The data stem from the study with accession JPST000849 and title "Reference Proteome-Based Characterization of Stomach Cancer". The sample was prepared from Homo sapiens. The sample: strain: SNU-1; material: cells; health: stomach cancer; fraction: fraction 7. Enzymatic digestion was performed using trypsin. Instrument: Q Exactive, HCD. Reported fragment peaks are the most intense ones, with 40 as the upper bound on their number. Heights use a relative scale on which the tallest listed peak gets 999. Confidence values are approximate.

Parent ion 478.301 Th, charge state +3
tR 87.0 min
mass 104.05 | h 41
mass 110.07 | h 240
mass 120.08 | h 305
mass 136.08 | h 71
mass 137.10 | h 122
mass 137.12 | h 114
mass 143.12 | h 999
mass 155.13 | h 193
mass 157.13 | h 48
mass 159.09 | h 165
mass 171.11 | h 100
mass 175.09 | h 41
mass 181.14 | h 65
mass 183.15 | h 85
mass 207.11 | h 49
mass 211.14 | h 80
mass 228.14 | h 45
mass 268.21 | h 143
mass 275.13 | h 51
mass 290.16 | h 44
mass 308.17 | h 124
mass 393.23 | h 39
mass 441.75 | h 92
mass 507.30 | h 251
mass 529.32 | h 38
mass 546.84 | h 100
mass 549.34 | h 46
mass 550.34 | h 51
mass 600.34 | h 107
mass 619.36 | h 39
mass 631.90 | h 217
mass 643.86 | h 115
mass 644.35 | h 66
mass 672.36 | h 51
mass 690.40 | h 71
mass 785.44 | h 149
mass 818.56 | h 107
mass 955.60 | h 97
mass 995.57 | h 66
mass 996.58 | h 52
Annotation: 110.07 [immonium H], 137.12 [y1-H2O], 143.12 [a2], 155.13 [y1], 171.11 [b2], 183.15 [int. LP-CO], 211.14 [int. LP], 228.14 [b3], 268.21 [y2], 275.13 [int. HH], 308.17 [b6++], 546.84 [y10++], 631.90 [y12++], 672.36 [b7], 818.56 [y8], 955.60 [y9]
Likeliest peptide: GIGIHHGGLLPILK[+8.0142]
Chance of being right: 0.99
Close rivals: none
Mods: a heavy SILAC label on K14
Theoretical neutral mass: 1431.8806 Da
Bond coverage: 8 of 13
Measured neutral mass: 1431.881 Da